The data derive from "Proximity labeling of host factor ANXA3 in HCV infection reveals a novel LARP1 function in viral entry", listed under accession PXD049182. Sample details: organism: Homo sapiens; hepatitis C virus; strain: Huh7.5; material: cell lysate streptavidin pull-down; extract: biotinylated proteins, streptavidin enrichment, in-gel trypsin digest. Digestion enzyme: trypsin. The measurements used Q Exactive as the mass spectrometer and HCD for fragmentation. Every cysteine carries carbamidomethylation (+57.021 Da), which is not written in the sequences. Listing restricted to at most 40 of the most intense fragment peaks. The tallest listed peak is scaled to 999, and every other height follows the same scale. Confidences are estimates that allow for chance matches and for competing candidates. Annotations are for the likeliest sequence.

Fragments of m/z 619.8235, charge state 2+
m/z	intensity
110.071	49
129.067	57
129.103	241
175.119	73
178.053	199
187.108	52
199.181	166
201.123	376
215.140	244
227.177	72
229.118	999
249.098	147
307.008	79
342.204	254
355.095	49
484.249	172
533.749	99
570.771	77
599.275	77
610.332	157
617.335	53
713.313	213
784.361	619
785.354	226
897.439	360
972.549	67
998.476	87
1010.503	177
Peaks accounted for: [(229.12, "b2+"), (784.36, "y7+"), (201.12, "a2+"), (897.44, "y8+"), (342.20, "b3+"), (713.31, "y6+"), (484.25, "y4+"), (199.18, "int(II-CO)"), (599.28, "y5+"), (227.18, "int(II)")]
Shortlist: {"VEIIANDQGNR[Label:13C(6)15N(4)]": "75%", "VEILANDQGNR[Label:13C(6)15N(4)]": "25%"}